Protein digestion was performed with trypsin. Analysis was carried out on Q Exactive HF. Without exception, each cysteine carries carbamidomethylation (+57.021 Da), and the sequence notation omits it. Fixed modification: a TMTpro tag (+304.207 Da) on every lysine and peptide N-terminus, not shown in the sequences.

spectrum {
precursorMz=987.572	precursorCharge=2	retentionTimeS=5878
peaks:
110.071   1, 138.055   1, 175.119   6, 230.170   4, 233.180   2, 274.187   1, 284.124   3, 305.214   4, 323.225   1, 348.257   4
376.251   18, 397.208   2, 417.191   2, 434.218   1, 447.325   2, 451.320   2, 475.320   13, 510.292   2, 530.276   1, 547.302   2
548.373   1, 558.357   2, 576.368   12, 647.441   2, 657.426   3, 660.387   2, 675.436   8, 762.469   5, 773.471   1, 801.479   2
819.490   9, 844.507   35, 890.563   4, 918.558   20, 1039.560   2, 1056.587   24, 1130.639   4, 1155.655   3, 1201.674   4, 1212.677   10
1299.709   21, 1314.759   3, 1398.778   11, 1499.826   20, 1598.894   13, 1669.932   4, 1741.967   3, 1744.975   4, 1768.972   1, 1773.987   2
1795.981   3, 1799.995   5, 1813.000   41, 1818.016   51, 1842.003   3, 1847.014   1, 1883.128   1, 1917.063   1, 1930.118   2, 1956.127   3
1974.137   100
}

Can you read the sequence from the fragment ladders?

Neutral precursor mass: 1973.129 Da, from m/z 987.572 at charge 2+.

Here is the y series, read from the C-terminus and starting from water plus a proton (19.018):
y1 175.119: +156.101 = R
y2 274.187: +99.068 = V
y3 434.218: +160.031 = C(+57.02)
y4 547.302: +113.084 = L/I
y5 660.387: +113.085 = L/I
y6 773.471: +113.084 = L/I
y7 844.507: +71.036 = A
y9 1056.587: +212.080 = possibly D + P
y10 1155.655: +99.068 = V
y11 1212.677: +57.022 = G
y12 1299.709: +87.032 = S
y13 1398.778: +99.069 = V
y14 1499.826: +101.048 = T
y15 1598.894: +99.068 = V
What remains between the final y ion and the whole peptide (MH+)? 375.24 = A with the terminal +304.21

We read the b series from the N-terminus, starting from a proton (1.007):
b1 376.251: +375.244 = A with the terminal +304.21
b2 475.320: +99.069 = V
b3 576.368: +101.048 = T
b4 675.436: +99.068 = V
b5 762.469: +87.033 = S
b6 819.490: +57.021 = G
b7 918.558: +99.068 = V
b9 1130.639: +212.081 = possibly D + P
b10 1201.674: +71.035 = A
b11 1314.759: +113.085 = L/I

These singly charged ions give only part of the sequence: AVTVSGV{212.081}ALLLCVR. Any L could be I.

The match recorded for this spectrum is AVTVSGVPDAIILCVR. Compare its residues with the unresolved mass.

PD weighs 212.080, for the gap of 212.081.
Whole peptide: calculated 1973.130 Da, measured 1973.129.

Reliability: 99%
Peak annotations: {"175.12": "y1", "274.19": "y2", "434.22": "y3", "547.30": "y4", "660.39": "y5", "773.47": "y6", "844.51": "y7", "1056.59": "y9", "1155.66": "y10", "1212.68": "y11", "1299.71": "y12", "1398.78": "y13", "1499.83": "y14", "1598.89": "y15", "376.25": "b1", "475.32": "b2", "576.37": "b3", "675.44": "b4", "762.47": "b5", "819.49": "b6", "918.56": "b7", "1130.64": "b9", "1201.67": "b10", "1314.76": "b11", "417.19": "y3-NH3", "530.28": "y4-NH3", "1039.56": "y9-NH3", "558.36": "b3-H2O", "657.43": "b4-H2O", "801.48": "b6-H2O", "348.26": "a1", "447.33": "a2", "548.37": "a3", "647.44": "a4", "890.56": "a7", "1974.14": "p", "284.12": "int(PDA)", "397.21": "int(PDAI)", "510.29": "int(PDAII)", "305.21": "whole tag"}